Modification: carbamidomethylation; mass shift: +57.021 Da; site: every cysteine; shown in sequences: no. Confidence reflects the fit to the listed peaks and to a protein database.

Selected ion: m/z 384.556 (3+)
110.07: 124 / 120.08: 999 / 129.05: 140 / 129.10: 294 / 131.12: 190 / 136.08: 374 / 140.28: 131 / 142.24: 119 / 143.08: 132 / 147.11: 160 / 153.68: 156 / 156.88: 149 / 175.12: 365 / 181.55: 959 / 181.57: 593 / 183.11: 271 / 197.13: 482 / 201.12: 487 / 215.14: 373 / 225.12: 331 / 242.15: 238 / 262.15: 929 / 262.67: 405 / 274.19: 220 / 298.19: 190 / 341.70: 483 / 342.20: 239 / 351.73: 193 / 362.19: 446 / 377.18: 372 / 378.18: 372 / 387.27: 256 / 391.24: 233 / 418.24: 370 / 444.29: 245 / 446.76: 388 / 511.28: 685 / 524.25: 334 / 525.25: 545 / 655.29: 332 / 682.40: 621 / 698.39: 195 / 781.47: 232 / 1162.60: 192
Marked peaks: 175.12 y(1) +R; 274.19 y(2) +V; 387.27 y(3) +L; 262.67 y(4)++ +H; 298.19 y(5)++ +A; 682.40 y(6) +S; 341.70 y(6)++; 781.47 y(7) +V; 391.24 y(7)++; 242.15 b(2) +LQ; 446.76 y(8)-H2O++; 511.28 y(9)-NH3++; 225.12 b(2)-NH3; 110.07 imm. H
Assignment: LQEVSAHLVR, 99%
Formula: C50H86N16O15
Explained intensity: 31%
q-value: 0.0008

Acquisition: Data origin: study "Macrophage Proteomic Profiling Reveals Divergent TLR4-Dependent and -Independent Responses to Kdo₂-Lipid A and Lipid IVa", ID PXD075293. Sample: Mus musculus. Digestion enzyme: trypsin. Measured on LTQ Orbitrap Elite (HCD).